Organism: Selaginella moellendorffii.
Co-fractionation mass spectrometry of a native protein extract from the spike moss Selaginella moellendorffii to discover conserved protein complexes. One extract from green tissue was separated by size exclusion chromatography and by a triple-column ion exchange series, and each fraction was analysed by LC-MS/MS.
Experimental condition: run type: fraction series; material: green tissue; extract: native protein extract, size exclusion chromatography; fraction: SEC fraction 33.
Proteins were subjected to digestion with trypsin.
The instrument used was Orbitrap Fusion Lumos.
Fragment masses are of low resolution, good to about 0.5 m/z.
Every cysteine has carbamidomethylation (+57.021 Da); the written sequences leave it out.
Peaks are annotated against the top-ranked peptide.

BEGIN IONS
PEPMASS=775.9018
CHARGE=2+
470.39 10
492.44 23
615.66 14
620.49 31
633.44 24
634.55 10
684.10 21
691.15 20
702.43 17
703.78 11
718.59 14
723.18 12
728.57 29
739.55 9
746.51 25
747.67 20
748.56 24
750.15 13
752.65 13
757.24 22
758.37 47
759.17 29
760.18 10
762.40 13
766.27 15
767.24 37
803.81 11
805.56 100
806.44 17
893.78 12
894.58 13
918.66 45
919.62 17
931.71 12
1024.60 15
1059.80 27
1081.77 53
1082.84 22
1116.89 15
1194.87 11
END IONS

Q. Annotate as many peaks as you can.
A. {"492.44": "y4", "620.49": "y5 +Q", "748.56": "y6 +Q", "805.56": "y7 +G", "918.66": "y8 +I", "1081.77": "y9 +Y", "1194.87": "y10 +L", "691.15": "y12^2 +GE", "470.39": "b5", "633.44": "b6 +Y", "746.51": "b7 +I", "931.71": "b9 +GQ", "1059.80": "b10 +Q", "728.57": "b7-18", "718.59": "a7", "767.24": "precursor-18^2", "634.55": "b6 iso1", "806.44": "y7 iso1", "919.62": "y8 iso1", "1082.84": "y9 iso1"}

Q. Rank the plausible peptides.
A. GLGELYIGQQGPYR, 99%